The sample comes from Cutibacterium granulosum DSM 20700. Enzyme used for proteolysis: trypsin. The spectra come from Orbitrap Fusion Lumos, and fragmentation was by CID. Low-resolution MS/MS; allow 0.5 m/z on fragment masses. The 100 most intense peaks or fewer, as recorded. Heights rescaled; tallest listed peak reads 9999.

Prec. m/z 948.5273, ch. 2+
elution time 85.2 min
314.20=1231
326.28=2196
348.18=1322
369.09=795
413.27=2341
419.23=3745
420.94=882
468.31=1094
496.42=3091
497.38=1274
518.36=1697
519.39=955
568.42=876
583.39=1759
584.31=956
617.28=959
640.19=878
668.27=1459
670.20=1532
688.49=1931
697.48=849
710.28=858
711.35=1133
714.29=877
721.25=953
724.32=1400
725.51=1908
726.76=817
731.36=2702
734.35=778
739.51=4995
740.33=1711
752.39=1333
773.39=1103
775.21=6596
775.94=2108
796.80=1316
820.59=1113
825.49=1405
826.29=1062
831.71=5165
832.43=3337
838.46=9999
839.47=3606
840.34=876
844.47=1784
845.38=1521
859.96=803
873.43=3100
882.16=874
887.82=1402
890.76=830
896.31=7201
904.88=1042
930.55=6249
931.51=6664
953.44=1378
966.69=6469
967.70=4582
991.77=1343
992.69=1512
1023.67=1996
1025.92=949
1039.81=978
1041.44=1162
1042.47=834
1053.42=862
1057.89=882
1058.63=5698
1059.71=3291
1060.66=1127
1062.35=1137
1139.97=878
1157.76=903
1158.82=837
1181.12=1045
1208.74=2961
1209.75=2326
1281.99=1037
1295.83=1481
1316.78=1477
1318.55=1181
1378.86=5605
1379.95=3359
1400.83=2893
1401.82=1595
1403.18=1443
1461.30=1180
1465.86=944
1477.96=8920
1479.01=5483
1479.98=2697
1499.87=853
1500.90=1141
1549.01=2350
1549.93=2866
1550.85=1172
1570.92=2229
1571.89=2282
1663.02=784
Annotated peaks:
348.18 y3
419.23 y4
518.36 y5
688.49 y7
873.43 y9
930.55 y10
1058.63 y11
1157.76 y12
1400.83 y15
1499.87 y16
1570.92 y17
326.28 b3
496.42 b5
739.51 b8
838.46 b9
966.69 b10
1023.67 b11
1208.74 b13
1378.86 b15
1477.96 b16
1549.01 b17
820.59 b9-18
497.38 b5+i
740.33 b8+i
839.47 b9+i
967.70 b10+i
1059.71 y11+i
1158.82 y12+i
1209.75 b13+i
1379.95 b15+i
1401.82 y15+i
1479.01 b16+i
1571.89 y17+i
Candidate: ILVAVGDAVQGGQGLVALES (0.99)
PTMs: none
Formula: C83H142N22O28
Theoretical neutral mass: 1895.0364 Da
Error: +1.9 ppm
Intensity explained: 51%
Backbone bonds with an ion: 11 of 19
Protein match: Biotin carboxyl carrier protein of methylmalonyl-CoA:Pyruvate transcarboxylase (H641_04598, U1GJH0)
Location: 102-121
Taxon: Cutibacterium granulosum
Precursor neutral mass: 1895.040 Da